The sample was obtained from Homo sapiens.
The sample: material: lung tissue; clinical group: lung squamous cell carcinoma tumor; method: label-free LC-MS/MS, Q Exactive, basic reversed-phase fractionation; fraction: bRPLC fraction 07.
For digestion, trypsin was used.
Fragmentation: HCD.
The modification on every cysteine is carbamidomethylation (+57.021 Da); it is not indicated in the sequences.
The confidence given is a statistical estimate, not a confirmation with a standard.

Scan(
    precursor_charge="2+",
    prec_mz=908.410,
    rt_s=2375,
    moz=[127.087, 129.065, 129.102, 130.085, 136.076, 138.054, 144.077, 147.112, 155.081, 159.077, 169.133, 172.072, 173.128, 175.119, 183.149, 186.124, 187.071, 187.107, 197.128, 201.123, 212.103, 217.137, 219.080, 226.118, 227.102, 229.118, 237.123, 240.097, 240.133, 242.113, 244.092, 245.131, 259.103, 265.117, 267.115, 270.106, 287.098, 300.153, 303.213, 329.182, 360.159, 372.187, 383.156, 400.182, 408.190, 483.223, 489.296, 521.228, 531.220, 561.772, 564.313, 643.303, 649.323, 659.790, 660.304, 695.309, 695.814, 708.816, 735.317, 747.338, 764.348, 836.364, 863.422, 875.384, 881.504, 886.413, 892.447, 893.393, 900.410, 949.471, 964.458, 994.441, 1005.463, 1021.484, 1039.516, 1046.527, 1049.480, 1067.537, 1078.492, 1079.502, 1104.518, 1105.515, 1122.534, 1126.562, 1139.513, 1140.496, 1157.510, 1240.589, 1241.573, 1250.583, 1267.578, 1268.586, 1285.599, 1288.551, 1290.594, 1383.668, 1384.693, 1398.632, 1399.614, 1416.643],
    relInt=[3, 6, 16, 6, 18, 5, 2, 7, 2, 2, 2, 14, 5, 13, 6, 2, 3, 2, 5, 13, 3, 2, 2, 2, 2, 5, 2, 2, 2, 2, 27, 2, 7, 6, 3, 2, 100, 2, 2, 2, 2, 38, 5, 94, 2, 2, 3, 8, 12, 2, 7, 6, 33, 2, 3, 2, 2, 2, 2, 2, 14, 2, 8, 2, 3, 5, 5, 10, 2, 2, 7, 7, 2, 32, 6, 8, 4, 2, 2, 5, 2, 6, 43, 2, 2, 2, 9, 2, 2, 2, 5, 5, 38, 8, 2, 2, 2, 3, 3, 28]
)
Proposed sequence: [+43.0058]-GADIMYTGTVDCWRK
Est. probability: 0.99
Modifications: carbamylation on the N-terminus | Theoretical neutral mass: 1814.8080 Da | Matched intensity: 72% | Residues whose order the peaks leave open: G1-A2
Identified fragments: 129.102 y1-H2O; 130.085 y1-NH3; 136.076 immonium Y; 144.077 a2; 147.112 y1; 159.077 internal TG; 172.072 b2; 173.128 internal TV-CO; 187.071 internal AD; 201.123 internal TV; 217.137 internal IM-CO; 229.118 internal DI; 237.123 internal YT-CO; 245.131 internal IM; 259.103 a3; 265.117 internal YT; 287.098 b3; 300.153 internal ADI; 303.213 y2; 360.159 internal DIM; 372.187 a4; 400.182 b4; 489.296 y3; 531.220 b5; 561.772 y9(2+); 643.303 y10(2+); 649.323 y4; 708.816 y11(2+); 764.348 y5; 863.422 y6; 964.458 y7; 1021.484 y8; 1104.518 y9-H2O; 1105.515 y9-NH3; 1122.534 y9; 1267.578 y10-H2O; 1268.586 y10-NH3; 1285.599 y10; 1398.632 y11-H2O; 1399.614 y11-NH3; 1416.643 y11